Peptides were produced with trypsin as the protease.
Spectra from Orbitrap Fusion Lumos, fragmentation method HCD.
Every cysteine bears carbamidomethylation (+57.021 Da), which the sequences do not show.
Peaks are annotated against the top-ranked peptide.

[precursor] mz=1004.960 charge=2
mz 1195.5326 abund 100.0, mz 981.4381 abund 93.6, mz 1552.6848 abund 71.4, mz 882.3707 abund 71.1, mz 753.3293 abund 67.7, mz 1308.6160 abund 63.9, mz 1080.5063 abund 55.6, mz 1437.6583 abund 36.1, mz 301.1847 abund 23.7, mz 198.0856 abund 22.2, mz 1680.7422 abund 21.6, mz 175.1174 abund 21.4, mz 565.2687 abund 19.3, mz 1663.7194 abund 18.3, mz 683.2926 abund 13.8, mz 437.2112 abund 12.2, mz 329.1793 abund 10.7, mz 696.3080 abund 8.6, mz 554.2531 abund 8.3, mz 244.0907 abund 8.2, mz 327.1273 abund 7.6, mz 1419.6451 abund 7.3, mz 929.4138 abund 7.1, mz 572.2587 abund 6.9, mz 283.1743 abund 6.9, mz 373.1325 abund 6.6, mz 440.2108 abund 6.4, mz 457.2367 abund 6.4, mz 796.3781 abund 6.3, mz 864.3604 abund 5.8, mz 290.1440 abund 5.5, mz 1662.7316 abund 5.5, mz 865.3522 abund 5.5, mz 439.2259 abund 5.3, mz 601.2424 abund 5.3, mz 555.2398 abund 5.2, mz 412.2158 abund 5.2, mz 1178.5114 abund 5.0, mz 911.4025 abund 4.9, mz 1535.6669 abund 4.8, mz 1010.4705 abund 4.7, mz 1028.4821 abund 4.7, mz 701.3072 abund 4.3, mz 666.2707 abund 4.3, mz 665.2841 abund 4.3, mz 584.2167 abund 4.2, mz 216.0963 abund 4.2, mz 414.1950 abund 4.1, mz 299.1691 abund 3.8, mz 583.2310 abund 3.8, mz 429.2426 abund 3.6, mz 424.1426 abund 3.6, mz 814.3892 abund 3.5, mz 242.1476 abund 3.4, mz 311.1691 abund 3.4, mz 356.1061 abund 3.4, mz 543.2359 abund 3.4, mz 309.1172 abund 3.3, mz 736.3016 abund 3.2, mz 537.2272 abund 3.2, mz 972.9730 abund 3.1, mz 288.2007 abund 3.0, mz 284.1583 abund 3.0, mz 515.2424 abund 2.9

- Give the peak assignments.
  175.1174  y1+ +R
290.1440  y2+ +D
437.2112  y3+ +F
565.2687  y4+ +Q
696.3080  y5+ +M
753.3293  y6+ +G
882.3707  y7+ +E
981.4381  y8+ +V
1080.5063  y9+ +V
1195.5326  y10+ +D
1308.6160  y11+ +L
1437.6583  y12+ +E
1552.6848  y13+ +D
1680.7422  y14+ +Q
216.0963  b3+ +GTG
329.1793  b4+ +L
457.2367  b5+ +Q
572.2587  b6+ +D
701.3072  b7+ +E
814.3892  b8+ +L
929.4138  b9+ +D
1028.4821  b10+ +V
736.3016  y6-NH3+
864.3604  y7-H2O+
865.3522  y7-NH3+
1178.5114  y10-NH3+
1419.6451  y12-H2O+
1535.6669  y13-NH3+
1662.7316  y14-H2O+
1663.7194  y14-NH3+
198.0856  b3-H2O+
311.1691  b4-H2O+
439.2259  b5-H2O+
440.2108  b5-NH3+
554.2531  b6-H2O+
555.2398  b6-NH3+
683.2926  b7-H2O+
796.3781  b8-H2O+
911.4025  b9-H2O+
1010.4705  b10-H2O+
301.1847  a4+
429.2426  a5+
242.1476  int LQ
244.0907  int QD
299.1691  int GLQ
373.1325  int QDE
414.1950  int GLQD

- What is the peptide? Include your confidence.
  GTGLQDELDVVEGMQFDR, probability 99%

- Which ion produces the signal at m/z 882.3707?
  m/z 882.3707 is due to y7+, that is, the last 7 residues (EGMQFDR), charge 1+.